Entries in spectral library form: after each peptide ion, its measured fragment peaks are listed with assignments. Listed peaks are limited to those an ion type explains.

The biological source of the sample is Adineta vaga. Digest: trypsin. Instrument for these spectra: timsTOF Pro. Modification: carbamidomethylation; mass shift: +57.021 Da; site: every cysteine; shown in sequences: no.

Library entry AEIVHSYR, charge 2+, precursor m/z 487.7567
-----
314.17|196 "b(3)"
331.17|87 "y(5)^2+"
338.18|77 "y(2)"
425.22|467 "y(3)"
443.23|106 "y(7)-H2O^2+"
452.24|88 "y(7)^2+"
544.26|79 "y(4)-H2O"
550.30|93 "b(5)"
562.27|706 "y(4)"
661.34|999 "y(5)"
774.42|331 "y(6)"
903.46|177 "y(7)"
-----
Estimated probability: 99%

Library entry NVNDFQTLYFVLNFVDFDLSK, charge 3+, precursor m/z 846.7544
-----
311.14|156 "b(3)-NH3"
590.26|192 "b(5)"
609.32|142 "y(5)"
690.32|159 "a(6)"
701.29|149 "b(6)-NH3"
718.33|139 "b(6)"
722.39|117 "y(12)^2+"
724.35|741 "y(6)"
802.33|125 "b(7)-NH3"
819.36|128 "b(7)"
823.42|645 "y(7)"
915.43|137 "b(8)-NH3"
932.45|408 "b(8)"
970.49|369 "y(8)"
971.49|375 "y(8) iso1"
1067.52|116 "y(9)-NH3"
1078.49|270 "b(9)-NH3"
1084.53|999 "y(9)"
1095.51|193 "b(9)"
1197.62|367 "y(10)"
1242.57|138 "b(10)"
1324.62|113 "b(11)-NH3"
-----
Estimated probability: 99%

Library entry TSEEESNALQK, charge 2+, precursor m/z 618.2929
-----
258.15|117 "y(2)-NH3"
259.09|78 "EE internal"
275.17|129 "y(2)"
300.12|239 "b(3)-H2O"
318.13|105 "b(3)"
388.26|225 "y(3)"
429.16|85 "b(4)-H2O"
447.17|211 "b(4)"
459.29|213 "y(4)"
515.25|123 "y(9)-H2O^2+"
524.25|95 "y(9)^2+"
567.77|95 "y(10)^2+"
573.34|322 "y(5)"
576.21|82 "b(5)"
609.29|230 "precursor-H2O^2+"
643.34|82 "y(6)-NH3"
660.37|886 "y(6)"
771.40|137 "y(7)-H2O"
789.41|999 "y(7)"
848.33|106 "b(8)"
900.44|146 "y(8)-H2O"
901.43|161 "y(8)-NH3"
918.45|956 "y(8)"
1029.48|212 "y(9)-H2O"
1047.50|615 "y(9)"
1134.53|172 "y(10)"
-----
Estimated probability: 99%